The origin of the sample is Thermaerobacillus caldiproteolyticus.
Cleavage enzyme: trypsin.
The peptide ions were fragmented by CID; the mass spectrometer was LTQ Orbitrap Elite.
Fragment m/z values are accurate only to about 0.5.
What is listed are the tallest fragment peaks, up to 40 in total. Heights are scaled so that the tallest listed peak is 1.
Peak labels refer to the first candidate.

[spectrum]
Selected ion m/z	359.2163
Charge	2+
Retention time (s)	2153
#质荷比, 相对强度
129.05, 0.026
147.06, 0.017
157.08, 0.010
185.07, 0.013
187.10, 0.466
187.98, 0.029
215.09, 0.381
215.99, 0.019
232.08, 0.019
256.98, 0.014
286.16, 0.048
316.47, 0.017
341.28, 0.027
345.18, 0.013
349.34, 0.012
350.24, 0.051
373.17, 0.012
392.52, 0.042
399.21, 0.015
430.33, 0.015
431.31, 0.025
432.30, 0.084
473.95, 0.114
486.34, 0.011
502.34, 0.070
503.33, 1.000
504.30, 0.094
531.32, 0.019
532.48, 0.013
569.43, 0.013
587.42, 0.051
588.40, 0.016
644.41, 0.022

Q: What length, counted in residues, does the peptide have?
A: It contains 7 residues.

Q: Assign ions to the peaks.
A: 503.33 is y5; 187.10 is a2; 215.09 is b2; 504.30 is y5+i; 432.30 is y4; 350.24 is p-H2O²⁺; 286.16 is b3

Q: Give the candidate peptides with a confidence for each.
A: TIASLGR
Confidence: 95%

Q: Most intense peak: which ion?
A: That's y5 at m/z 503.33, in other words the last 5 residues (ASLGR), charge 1+.

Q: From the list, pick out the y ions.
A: y4 and y5.